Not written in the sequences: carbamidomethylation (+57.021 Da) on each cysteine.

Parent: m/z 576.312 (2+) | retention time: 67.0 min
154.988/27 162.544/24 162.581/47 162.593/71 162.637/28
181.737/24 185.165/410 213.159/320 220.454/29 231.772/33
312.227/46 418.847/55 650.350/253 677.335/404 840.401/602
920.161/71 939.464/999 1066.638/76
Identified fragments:
mz,ion
185.165,a2
213.159,b2
312.227,b3
840.401,y6
939.464,y7
Potential peptides: {"VLVLES(+79.97)KQR": "leaning, 75%", "anything else": "doubtful, 25%"}

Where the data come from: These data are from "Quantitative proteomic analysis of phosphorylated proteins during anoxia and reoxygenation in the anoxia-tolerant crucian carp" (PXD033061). This one is from Carassius carassius. Conditions of this sample: material: brain; extract: phosphopeptides (TiO2 enrichment). Proteolytic enzyme: trypsin. The instrument was Q Exactive.